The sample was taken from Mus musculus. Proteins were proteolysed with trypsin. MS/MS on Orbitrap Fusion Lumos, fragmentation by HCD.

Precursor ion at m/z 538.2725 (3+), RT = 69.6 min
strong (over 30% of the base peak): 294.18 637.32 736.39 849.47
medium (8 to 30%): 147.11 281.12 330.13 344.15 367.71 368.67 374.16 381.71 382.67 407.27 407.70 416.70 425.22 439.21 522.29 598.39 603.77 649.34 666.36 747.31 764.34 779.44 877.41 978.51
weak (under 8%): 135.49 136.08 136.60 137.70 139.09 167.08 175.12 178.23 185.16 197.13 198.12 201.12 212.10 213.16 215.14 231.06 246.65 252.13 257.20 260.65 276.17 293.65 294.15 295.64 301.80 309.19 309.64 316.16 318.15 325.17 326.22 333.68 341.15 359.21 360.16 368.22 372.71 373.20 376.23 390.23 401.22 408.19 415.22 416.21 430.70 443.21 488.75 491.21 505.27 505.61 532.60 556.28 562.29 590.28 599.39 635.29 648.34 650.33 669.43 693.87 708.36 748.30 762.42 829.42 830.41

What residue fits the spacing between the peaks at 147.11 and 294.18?
The difference is 147.07, which corresponds to phenylalanine (F), residue mass 147.07.

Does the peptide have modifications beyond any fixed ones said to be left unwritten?
Yes, record phosphorylation on S3.

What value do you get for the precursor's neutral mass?
1611.796 Da, obtained as 3 × (m/z − 1.00728).

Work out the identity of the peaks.
147.11 is y1 +K | 294.18 is y2 +F | 407.27 is y3 +L | 522.29 is y4 +D | 637.32 is y5 +D | 736.39 is y6 +V | 849.47 is y7 +L | 978.51 is y8 +E | 257.20 is b2 +KK | 635.29 is b5 +S[Phospho]PN | 318.15 is b5(2+) | 764.34 is b6 +E | 382.67 is b6(2+) | 877.41 is b7 +L | 439.21 is b7(2+) | 488.75 is b8(2+) +V | 603.77 is b10(2+) +DD | 276.17 is y2-H2O | 505.27 is y4-NH3 | 693.87 is y12-H3PO4(2+) | 326.22 is b3-H3PO4 | 309.64 is b5-NH3(2+) | 666.36 is b6-H3PO4 | 747.31 is b6-NH3 | 333.68 is b6-H3PO4(2+) | 374.16 is b6-NH3(2+) | 779.44 is b7-H3PO4 | 390.23 is b7-H3PO4(2+) | 430.70 is b7-NH3(2+) | 505.61 is precursor-H3PO4(3+) | 532.60 is precursor-NH3(3+) | 185.16 is internal-LV-CO | 212.10 is internal-PN | 213.16 is internal-LV | 231.06 is internal-DD | 330.13 is internal-VDD | 341.15 is internal-PNE | 344.15 is internal-DDL | 443.21 is internal-LVDD | 491.21 is internal-DDLF

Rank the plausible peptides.
KKS[Phospho]PNELVDDLFK (near certain, 99%)

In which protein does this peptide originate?
NSFL1 cofactor p47 (Nsfl1c, Q9CZ44), residues 112 to 124.

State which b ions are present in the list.
b2, b5, b6, b7, b8 and b10.

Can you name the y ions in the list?
y1, y2, y3, y4, y5, y6, y7 and y8.

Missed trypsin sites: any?
missed=2; after K1 and K2.